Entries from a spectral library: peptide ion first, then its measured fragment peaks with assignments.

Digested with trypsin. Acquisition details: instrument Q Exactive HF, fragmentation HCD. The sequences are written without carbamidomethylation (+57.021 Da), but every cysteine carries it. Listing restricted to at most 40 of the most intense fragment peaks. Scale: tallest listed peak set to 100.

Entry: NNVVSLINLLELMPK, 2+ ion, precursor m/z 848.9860
120.081 | 21; 129.102 | 10 = y1-H2O; 136.076 | 15; 147.113 | 8 = y1; 159.092 | 5;
175.119 | 6; 184.072 | 13; 185.165 | 5; 200.140 | 6 = internal IN-CO; 201.098 | 7 = a2;
212.066 | 18 = b2-NH3; 215.139 | 5; 228.134 | 8 = internal IN; 229.093 | 100 = b2; 244.165 | 26 = y2;
282.182 | 5; 297.155 | 6; 314.180 | 7; 325.150 | 9; 328.161 | 12 = b3;
342.177 | 48; 375.206 | 9 = y3; 396.224 | 8; 441.245 | 5; 470.260 | 5 = internal NLLE;
488.288 | 5 = y4; 510.275 | 5; 527.319 | 5; 617.343 | 6; 730.415 | 5 = y6;
752.425 | 5; 882.524 | 5; 957.539 | 11 = y8; 958.554 | 6; 990.536 | 5;
1056.612 | 12; 1058.600 | 5; 1169.707 | 6; 1256.728 | 22; 1355.794 | 18
Est. probability: 99%

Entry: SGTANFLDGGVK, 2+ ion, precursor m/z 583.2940
120.081 | 64 = imm F; 129.102 | 52 = y1-H2O; 130.086 | 29 = y1-NH3; 136.075 | 89; 143.118 | 19;
145.060 | 24 = b2; 145.097 | 25 = internal TA-CO; 147.113 | 53 = y1; 157.097 | 17 = internal GV; 159.076 | 13 = internal GT;
171.113 | 13; 173.092 | 16 = internal TA; 175.119 | 20; 185.092 | 11; 186.087 | 12 = internal AN;
200.103 | 36; 218.114 | 10 = a3; 218.150 | 11; 228.098 | 58 = b3-H2O; 235.144 | 11;
240.098 | 10; 246.108 | 44 = b3; 271.140 | 27; 288.202 | 25; 299.135 | 31 = b4-H2O;
360.224 | 63 = y4; 368.155 | 15; 396.150 | 15; 414.162 | 20 = b5-NH3; 475.250 | 59 = y5;
530.773 | 10 = y11-H2O++; 588.335 | 81 = y6; 620.320 | 12; 718.407 | 16; 735.403 | 82 = y7;
832.436 | 38; 849.446 | 100 = y8; 903.457 | 12 = y9-NH3; 920.481 | 60 = y9; 995.512 | 16
Est. probability: 99%